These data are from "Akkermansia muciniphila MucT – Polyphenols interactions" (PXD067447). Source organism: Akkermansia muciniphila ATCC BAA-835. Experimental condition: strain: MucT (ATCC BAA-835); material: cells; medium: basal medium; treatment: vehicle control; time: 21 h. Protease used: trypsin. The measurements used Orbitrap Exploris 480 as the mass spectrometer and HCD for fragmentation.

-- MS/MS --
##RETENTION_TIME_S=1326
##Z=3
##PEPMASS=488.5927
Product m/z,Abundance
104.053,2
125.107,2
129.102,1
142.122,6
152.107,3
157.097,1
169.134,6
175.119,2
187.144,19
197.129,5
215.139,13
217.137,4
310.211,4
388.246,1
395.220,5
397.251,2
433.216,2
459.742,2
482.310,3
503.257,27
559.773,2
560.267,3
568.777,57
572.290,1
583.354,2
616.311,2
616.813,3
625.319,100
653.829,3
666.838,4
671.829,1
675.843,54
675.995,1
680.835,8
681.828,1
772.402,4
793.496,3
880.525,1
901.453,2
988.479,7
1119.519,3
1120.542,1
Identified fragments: {"y11++": 625.319, "y10++": 568.777, "y12++": 675.843, "y9++": 503.257, "a2": 187.144, "b2": 215.139, "y9-NH3": 988.479, "b2-H2O": 197.129, "y7++": 395.220, "y12-H2O++": 666.838, "b3-H2O": 310.211, "y7-NH3": 772.402, "b11++": 616.813, "y10-NH3": 1119.519, "y10-NH3++": 560.267, "y10-H2O++": 559.773, "y11-H2O++": 616.311, "y4": 433.216, "y1": 175.119, "y8++": 459.742, "y8-NH3": 901.453, "Imm-M": 104.053, "y5-NH3": 572.290}
Best hit: LTLMSESLRNSGR (prob. 99%)
Molecular formula: C59H106N20O21S
Monoisotopic mass: 1462.7562 Da
Precursor error: +0.0 ppm
Explained intensity: 86%
Cleavages seen: 9 of 12
Source protein: succinate dehydrogenase (Amuc_0985, B2UQS9)
Protein positions: 288-300
Taxon: Akkermansia muciniphila
Measured neutral mass: 1462.756 Da
Order not shown by the fragments: S7-R9, N10-S11